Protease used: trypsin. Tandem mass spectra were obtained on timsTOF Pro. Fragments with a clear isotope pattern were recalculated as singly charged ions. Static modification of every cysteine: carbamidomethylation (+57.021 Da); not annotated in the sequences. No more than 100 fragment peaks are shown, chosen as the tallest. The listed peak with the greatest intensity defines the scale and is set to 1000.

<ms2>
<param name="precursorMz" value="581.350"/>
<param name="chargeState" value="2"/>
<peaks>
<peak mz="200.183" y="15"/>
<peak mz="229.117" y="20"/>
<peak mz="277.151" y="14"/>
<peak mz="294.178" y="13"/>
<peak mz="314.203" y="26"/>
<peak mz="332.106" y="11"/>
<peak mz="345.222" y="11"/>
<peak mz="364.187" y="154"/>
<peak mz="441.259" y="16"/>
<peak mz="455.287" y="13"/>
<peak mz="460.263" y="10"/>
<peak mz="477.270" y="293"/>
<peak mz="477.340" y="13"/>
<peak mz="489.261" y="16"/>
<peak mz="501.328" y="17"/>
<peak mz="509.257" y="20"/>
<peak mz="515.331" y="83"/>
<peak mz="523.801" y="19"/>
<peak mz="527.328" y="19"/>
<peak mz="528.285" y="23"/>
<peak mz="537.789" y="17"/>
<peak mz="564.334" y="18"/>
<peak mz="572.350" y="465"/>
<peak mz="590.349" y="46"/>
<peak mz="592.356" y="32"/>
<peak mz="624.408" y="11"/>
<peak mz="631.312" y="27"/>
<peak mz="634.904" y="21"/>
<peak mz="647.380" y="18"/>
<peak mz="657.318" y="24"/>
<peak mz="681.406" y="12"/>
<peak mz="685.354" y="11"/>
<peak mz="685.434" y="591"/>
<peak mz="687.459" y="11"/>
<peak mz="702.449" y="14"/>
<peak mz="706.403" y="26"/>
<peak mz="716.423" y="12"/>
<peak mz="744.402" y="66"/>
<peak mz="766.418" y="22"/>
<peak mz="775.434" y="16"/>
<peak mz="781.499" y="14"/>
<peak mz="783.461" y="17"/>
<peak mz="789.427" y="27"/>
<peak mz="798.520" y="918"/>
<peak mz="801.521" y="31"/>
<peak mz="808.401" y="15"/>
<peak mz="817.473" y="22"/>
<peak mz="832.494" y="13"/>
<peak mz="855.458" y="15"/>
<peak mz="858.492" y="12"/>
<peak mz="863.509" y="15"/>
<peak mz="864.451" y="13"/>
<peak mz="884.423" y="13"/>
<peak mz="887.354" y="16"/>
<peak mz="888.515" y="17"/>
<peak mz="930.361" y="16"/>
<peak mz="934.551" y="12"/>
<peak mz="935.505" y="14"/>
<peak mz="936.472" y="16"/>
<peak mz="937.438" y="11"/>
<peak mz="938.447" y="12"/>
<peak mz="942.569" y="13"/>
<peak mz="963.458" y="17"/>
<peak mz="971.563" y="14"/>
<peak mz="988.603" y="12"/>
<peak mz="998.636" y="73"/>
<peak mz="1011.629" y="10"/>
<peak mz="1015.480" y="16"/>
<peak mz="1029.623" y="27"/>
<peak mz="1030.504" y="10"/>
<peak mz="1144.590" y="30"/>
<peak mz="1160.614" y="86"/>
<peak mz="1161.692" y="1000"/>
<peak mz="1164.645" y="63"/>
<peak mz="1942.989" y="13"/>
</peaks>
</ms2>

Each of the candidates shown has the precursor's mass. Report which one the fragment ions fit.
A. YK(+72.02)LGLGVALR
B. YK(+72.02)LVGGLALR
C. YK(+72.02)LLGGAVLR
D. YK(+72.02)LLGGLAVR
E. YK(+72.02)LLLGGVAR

D, which is YK(+72.02)LLGGLAVR. Matched b and y ions: 7 for A, 5 for B, 10 for C, 12 for D and 9 for E.

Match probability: 90%
Identified fragments:
m/z 1161.69: precursor
m/z 798.52: y8
m/z 685.43: y7
m/z 572.35: y6
m/z 477.27: b3
m/z 364.19: b2
m/z 515.33: y5
m/z 998.64: y9
m/z 590.35: b4
m/z 817.47: b7
m/z 647.38: b5
m/z 888.52: b8
m/z 781.50: y8-NH3
m/z 345.22: y3